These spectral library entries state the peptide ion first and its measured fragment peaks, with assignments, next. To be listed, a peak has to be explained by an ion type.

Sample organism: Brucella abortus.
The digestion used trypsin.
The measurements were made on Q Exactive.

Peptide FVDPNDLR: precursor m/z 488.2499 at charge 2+
```text
{120.081, 99.8} [F immonium]
{158.093, 1.5} [y1-NH3]
{175.119, 12.1} [y1]
{213.087, 1.1} [int(DP)]
{219.150, 59.1} [a2]
{247.145, 9.6} [b2]
{288.203, 41.0} [y2]
{307.666, 6.5} [y5(2+)]
{327.130, 4.7} [int(DPN)]
{362.170, 4.3} [b3]
{403.232, 1.8} [y3]
{442.159, 1.6} [int(DPND)]
{517.273, 3.5} [y4]
{596.317, 1.4} [y5-H2O]
{597.299, 4.3} [y5-NH3]
{614.327, 100.0} [y5]
{712.332, 1.7} [y6-NH3]
{729.354, 30.1} [y6]
{828.420, 4.5} [y7]
```
Certainty: near certain